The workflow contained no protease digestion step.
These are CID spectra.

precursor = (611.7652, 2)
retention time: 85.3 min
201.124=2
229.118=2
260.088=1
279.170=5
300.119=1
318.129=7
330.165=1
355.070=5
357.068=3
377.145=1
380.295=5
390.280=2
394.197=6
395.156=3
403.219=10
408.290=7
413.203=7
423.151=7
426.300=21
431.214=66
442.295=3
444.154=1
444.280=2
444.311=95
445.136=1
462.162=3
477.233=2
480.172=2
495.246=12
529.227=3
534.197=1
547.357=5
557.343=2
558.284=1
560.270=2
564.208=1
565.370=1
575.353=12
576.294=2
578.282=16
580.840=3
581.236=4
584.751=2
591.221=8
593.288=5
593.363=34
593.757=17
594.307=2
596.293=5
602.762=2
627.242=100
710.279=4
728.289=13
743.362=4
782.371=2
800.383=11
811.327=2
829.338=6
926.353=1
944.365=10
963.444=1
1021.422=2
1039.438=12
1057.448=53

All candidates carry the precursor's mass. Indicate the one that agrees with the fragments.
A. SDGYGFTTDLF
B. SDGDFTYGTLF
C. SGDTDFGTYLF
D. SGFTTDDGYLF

A, which is SDGYGFTTDLF. Matching b and y ions: 15 for A, 5 for B, 5 for C and 3 for D.

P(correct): 99%
Peak identities:
- y2+, 279.170
- y3+, 394.197
- y4+, 495.246
- y5+, 596.293
- y6+, 743.362
- y7+, 800.383
- y8+, 963.444
- b3+, 260.088
- b4+, 423.151
- b5+, 480.172
- b6+, 627.242
- b7+, 728.289
- b8+, 829.338
- b9+, 944.365
- b10+, 1057.448
- y4-H2O+, 477.233
- y5-H2O+, 578.282
- y7-H2O+, 782.371
- b5-H2O+, 462.162
- b7-H2O+, 710.279
- b8-H2O+, 811.327
- b9-H2O+, 926.353
- b10-H2O+, 1039.438
- a4+, 395.156
- parent-H2O++, 602.762
- internal DL-CO, 201.124
- internal DL, 229.118
- internal TTD-H2O, 300.119
- internal TTD, 318.129
- internal TDL, 330.165
- internal TTDL, 431.214